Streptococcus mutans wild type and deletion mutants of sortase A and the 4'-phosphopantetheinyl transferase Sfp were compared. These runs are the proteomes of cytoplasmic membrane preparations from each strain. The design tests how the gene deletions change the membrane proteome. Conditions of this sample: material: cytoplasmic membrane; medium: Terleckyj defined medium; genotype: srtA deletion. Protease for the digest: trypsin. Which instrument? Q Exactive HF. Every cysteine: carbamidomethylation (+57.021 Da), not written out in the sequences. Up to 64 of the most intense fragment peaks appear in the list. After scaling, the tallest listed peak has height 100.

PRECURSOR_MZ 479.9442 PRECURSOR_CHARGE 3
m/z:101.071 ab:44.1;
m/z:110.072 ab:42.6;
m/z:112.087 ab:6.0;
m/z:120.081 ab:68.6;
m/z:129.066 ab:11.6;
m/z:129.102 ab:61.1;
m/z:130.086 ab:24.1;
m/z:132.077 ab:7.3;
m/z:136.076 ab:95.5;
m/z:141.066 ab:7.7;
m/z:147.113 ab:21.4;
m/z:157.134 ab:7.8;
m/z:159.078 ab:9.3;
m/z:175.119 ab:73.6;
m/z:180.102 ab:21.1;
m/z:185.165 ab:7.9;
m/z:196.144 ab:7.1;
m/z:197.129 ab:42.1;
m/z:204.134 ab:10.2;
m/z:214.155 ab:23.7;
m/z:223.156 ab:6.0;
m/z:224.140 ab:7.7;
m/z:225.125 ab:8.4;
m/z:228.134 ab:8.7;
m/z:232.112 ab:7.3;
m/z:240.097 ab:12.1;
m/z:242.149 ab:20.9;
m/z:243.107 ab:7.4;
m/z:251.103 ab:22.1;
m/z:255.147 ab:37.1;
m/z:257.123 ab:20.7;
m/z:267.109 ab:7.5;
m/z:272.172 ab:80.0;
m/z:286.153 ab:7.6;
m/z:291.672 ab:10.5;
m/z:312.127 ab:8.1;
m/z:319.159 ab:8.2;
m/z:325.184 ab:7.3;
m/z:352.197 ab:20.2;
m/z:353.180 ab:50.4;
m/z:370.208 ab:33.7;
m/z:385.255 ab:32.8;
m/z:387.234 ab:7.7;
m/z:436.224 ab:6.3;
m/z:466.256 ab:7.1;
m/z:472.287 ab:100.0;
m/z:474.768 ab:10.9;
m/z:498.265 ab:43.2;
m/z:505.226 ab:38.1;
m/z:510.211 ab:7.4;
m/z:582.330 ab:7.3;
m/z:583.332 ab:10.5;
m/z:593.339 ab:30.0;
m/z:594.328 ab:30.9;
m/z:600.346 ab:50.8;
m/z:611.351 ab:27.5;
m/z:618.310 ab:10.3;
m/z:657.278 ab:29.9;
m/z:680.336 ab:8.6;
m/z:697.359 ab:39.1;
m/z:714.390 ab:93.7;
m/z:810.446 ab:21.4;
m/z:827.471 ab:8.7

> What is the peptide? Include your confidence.
  QIQQILNQSIPR 99%

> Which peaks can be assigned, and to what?
175.119 y1 | 272.172 y2 | 385.255 y3 | 472.287 y4 | 600.346 y5 | 714.390 y6 | 827.471 y7 | 242.149 b2 | 370.208 b3 | 498.265 b4 | 611.351 b5 | 255.147 y2-NH3 | 228.134 y4-NH3²⁺ | 582.330 y5-H2O | 291.672 y5-H2O²⁺ | 697.359 y6-NH3 | 810.446 y7-NH3 | 224.140 b2-H2O | 225.125 b2-NH3 | 352.197 b3-H2O | 353.180 b3-NH3 | 593.339 b5-H2O | 594.328 b5-NH3 | 101.071 a1 | 214.155 a2 | 243.107 internal NQ | 257.123 internal QQ | 112.087 imm R-NH3